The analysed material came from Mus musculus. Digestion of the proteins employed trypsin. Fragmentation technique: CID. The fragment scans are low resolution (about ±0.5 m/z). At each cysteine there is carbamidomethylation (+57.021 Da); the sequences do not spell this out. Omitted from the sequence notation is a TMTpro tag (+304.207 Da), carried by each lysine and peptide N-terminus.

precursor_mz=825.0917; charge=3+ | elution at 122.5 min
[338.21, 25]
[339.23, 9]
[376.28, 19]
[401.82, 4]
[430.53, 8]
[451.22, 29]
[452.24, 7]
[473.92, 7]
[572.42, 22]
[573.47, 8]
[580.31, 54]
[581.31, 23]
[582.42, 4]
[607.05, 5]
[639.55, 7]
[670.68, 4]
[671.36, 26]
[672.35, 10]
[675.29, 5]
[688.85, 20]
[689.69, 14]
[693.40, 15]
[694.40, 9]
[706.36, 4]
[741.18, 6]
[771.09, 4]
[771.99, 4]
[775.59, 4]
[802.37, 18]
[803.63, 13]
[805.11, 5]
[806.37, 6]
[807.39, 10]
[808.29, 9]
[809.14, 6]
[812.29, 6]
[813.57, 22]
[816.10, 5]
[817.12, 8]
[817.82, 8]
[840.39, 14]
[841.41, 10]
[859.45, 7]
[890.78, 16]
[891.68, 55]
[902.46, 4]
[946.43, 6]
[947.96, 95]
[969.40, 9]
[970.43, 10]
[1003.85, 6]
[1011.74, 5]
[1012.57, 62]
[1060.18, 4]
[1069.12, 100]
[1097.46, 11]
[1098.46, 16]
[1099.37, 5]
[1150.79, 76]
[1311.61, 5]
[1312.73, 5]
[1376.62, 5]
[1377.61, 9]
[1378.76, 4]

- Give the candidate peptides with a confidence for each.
  APVVMGSSEDVQEFLEIYR - high, 99%

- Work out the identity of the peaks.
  [(338.21, "y2"), (376.28, "b1"), (451.22, "y3"), (452.24, "y3 13C"), (572.42, "b3"), (573.47, "b3 13C"), (580.31, "y4"), (581.31, "y4 13C"), (639.55, "b10^2"), (671.36, "b4"), (672.35, "b4 13C"), (675.29, "y5-18"), (688.85, "b11^2"), (693.40, "y5"), (694.40, "y5 13C"), (802.37, "b5"), (817.82, "b13^2"), (840.39, "y6"), (841.41, "y6 13C"), (859.45, "b6"), (890.78, "b14^2"), (946.43, "b7"), (947.96, "b15^2"), (969.40, "y7"), (1097.46, "y8"), (1311.61, "y10"), (1376.62, "b11")]

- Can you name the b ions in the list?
  b1, b3, b4, b5, b6, b7, b10, b11, b13, b14 and b15.